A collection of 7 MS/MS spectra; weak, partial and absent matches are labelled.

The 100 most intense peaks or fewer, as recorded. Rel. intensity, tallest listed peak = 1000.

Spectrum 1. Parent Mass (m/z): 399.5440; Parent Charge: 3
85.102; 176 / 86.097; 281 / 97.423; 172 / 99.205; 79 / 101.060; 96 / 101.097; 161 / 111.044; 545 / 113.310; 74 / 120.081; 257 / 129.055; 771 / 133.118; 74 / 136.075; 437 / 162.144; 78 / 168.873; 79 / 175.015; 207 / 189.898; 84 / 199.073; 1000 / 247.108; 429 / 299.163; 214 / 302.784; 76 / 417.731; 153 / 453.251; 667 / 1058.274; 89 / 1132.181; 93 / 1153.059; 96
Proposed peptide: QYADRLGAFR
Est. probability: 60%
Fragment ions: y7 2+ (417.731), y8 2+ (453.251), immonium L/I (86.097), immonium F (120.081), immonium Y (136.075)

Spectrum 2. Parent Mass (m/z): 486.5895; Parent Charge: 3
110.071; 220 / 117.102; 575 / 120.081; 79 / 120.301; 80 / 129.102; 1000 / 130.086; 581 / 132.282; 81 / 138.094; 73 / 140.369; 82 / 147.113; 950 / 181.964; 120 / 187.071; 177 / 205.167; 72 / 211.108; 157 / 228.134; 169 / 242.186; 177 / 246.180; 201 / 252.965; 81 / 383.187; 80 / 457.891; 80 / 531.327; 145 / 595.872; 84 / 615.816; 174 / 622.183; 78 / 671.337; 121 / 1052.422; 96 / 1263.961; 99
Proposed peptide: VQGETFHQWVVK
Est. probability: 90%
Fragment ions: y1 (147.113), y2 (246.180), y4 (531.327), y10 2+ (615.816), b2 (228.134), y1-H2O (129.102), y1-NH3 (130.086), y11-NH3 2+ (671.337), b2-NH3 (211.108), internal GE (187.071), immonium H (110.071), immonium F (120.081)

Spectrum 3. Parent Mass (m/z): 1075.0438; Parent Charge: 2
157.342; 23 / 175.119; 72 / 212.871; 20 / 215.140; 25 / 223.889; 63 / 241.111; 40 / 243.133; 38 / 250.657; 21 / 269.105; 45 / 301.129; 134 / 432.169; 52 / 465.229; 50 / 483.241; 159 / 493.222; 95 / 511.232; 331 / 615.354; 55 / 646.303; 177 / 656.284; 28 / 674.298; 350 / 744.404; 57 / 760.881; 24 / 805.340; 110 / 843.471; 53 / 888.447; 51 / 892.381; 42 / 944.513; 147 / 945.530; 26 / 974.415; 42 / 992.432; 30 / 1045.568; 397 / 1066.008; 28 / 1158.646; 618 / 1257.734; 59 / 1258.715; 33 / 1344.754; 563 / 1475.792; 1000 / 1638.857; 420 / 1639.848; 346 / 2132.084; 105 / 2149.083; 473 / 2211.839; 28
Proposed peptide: ELMHYMSVLTTVENNLVR
Est. probability: 99%
Fragment ions: y1 (175.119), y5 (615.354), y6 (744.404), y7 (843.471), y8 (944.513), y9 (1045.568), y10 (1158.646), y11 (1257.734), y12 (1344.754), y13 (1475.792), y14 (1638.857), b2 (243.133), b4 (511.232), b5 (674.298), b6 (805.340), b7 (892.381), b4-H2O (493.222), b5-H2O (656.284), a2 (215.140), a4 (483.241), a5 (646.303), parent (2149.083), internal MH-CO (241.111), internal MH (269.105), internal HY (301.129), internal MHY (432.169), y14 isotope (1639.848)

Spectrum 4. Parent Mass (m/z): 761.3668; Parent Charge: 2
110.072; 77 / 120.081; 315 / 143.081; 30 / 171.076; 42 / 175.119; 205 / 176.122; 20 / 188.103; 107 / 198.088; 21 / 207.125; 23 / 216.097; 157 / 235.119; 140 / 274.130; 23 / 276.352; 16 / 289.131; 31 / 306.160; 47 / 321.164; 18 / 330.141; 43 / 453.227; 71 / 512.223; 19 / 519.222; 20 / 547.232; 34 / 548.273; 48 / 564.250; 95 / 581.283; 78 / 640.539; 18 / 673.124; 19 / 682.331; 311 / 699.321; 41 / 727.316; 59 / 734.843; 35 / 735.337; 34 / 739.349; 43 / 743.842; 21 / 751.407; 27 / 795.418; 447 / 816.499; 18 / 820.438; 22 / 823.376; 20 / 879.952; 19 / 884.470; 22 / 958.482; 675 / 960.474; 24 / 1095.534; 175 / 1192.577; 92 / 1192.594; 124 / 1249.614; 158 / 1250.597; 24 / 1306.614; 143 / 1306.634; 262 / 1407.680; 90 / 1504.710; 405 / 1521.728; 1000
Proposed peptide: NTGGPHYLTQFMR
Est. probability: 99%
Fragment ions: y1 (175.119), y2 (306.160), y3 (453.227), y4 (581.283), y5 (682.331), y6 (795.418), y7 (958.482), y8 (1095.534), y8 2+ (548.273), y9 (1192.594), y10 (1249.614), y11 (1306.634), y12 (1407.680), b2 (216.097), b4 (330.141), b6 (564.250), b7 (727.316), y2-NH3 (289.131), b2-H2O (198.088), b6-NH3 (547.232), b8-NH3 (823.376), a2 (188.103), a7 (699.321), parent (1521.728), internal PH-CO (207.125), internal PH (235.119), immonium H (110.072), immonium F (120.081), y1 isotope (176.122)

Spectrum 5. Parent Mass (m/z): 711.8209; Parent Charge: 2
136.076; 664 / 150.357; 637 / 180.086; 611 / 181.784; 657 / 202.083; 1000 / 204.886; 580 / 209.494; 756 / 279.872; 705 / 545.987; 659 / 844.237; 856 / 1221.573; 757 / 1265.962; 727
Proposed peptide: SNLAEDSEEVSSR
Est. probability: 60%
Fragment ions: y11 (1221.573), b2 (202.083)

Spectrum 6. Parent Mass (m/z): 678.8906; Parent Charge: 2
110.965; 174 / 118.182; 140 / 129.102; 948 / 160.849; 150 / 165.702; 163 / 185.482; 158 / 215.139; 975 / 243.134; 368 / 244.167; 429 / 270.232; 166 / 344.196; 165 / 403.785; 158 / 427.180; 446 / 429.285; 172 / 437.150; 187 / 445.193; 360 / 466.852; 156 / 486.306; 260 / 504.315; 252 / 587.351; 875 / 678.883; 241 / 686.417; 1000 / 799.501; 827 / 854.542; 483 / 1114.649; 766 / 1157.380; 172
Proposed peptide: IEDSILVTGGKPK
Est. probability: 99%
Fragment ions: y2 (244.167), y4 (429.285), y5 (486.306), y6 (587.351), y7 (686.417), y8 (799.501), y11 (1114.649), b2 (243.134), b4 (445.193), y1-H2O (129.102), b4-H2O (427.180), a2 (215.139)

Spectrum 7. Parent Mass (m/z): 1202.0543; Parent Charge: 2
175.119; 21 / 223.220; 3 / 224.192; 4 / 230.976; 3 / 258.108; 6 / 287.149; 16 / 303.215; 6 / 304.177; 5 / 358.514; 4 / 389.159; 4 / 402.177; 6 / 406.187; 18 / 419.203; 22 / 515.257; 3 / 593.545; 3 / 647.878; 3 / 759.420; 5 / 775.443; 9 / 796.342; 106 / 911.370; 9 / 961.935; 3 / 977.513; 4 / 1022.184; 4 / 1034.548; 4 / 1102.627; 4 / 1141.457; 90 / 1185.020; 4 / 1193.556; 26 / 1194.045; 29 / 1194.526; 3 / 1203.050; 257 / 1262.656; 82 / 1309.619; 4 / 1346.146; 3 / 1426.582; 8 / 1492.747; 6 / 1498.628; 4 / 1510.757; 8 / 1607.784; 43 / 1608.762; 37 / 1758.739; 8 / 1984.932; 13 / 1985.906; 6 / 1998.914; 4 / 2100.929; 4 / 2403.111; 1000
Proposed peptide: FRDLINFAGIDTEDFNEC[Carbamidomethyl]AR
Est. probability: 90%
Fragment ions: y1 (175.119), y3 (406.187), y6 (796.342), y7 (911.370), y9 (1141.457), y12 (1426.582), y15 (1758.739), b2 (304.177), b3 (419.203), b6 (759.420), b8 (977.513), b9 (1034.548), b11 (1262.656), b13 (1492.747), b14 (1607.784), y3-NH3 (389.159), b2-NH3 (287.149), b3-NH3 (402.177), b4-NH3 (515.257), parent-NH3 2+ (1193.556), parent (2403.111)

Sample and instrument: The biological source of the sample is Nitrososphaera viennensis EN76. Peptides were produced with trypsin as the protease. Instrument for these spectra: Q Exactive Plus. Processing: isotope clusters collapsed and converted to charge 1; other peaks left as measured.